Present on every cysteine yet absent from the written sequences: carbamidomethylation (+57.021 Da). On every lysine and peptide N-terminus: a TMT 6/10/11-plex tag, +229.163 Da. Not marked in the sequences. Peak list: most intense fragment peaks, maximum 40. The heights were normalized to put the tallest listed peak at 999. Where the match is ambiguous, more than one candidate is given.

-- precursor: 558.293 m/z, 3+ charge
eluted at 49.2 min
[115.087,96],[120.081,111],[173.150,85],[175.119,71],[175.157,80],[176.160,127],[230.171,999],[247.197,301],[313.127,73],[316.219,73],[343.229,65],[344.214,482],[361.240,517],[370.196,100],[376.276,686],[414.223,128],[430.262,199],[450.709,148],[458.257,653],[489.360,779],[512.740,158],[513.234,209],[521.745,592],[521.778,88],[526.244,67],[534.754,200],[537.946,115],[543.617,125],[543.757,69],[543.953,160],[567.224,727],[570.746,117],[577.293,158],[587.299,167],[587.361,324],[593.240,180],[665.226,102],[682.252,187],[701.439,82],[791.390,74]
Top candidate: NNEFTVPDLK, carrying a calcium ion in place of two protons (+37.947 Da) at an undetermined site
Confidence: good, 90%
Source protein: Titin (Ttn, A2ASS6); Protein positions: 31188-31197; Taxon: Mus musculus
Marked peaks: {"120.081": "imm. F", "230.171": "whole tag", "316.219": "a1+", "344.214": "b1+", "370.196": "y4++", "376.276": "y1+", "430.262": "a2+", "458.257": "b2+", "489.360": "y2+", "587.299": "b3+"}

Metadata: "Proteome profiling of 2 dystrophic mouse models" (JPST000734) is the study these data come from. Sample origin: Mus musculus. Conditions of this sample: strain: C57BL/6 background; material: tibialis anterior muscle; health: mixed: healthy and Duchenne muscular dystrophy models; time: 16 weeks of age; multiplexed genotypes: wild type, mdx, mdx52 (3 mice each); fraction: IEF fraction 41. The protein sample was treated with trypsin for digestion. How were the spectra acquired? On Q Exactive, using HCD.